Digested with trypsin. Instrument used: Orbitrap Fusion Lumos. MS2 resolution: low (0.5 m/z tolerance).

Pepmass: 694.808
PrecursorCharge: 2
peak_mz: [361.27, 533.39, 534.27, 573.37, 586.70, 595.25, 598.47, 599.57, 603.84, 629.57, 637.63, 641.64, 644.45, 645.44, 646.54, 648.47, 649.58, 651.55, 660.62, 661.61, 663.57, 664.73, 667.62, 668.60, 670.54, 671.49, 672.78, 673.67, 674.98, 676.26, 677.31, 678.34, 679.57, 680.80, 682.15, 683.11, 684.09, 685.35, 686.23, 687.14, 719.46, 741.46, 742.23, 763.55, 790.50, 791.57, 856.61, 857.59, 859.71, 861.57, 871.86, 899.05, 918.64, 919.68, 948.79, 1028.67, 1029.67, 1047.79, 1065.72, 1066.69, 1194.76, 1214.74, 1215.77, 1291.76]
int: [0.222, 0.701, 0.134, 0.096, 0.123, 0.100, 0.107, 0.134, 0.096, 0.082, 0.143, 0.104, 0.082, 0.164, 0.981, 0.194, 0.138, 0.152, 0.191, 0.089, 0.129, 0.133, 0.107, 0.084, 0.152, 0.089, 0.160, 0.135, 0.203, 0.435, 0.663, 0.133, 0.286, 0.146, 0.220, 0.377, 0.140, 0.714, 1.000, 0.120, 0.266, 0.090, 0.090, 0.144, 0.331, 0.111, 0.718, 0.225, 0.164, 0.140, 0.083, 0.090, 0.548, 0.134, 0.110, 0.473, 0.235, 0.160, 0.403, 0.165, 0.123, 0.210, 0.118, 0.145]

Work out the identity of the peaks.
361.27 (y3+), 533.39 (y5+), 534.27 (y5+ isotope), 599.57 (b6+), 646.54 (y13++), 648.47 (y6+), 670.54 (b7+), 686.23 (p-H2O++), 719.46 (y7+), 741.46 (b8+), 790.50 (y8+), 791.57 (y8+ isotope), 856.61 (b9+), 857.59 (b9+ isotope), 861.57 (y9+), 918.64 (y10+), 919.68 (y10+ isotope), 1028.67 (b11+), 1029.67 (b11+ isotope), 1065.72 (y11+), 1066.69 (y11+ isotope), 1194.76 (y12+), 1214.74 (b13+), 1215.77 (b13+ isotope), 1291.76 (y13+)

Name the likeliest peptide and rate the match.
1. PPEFGAAADGDADR [0.99]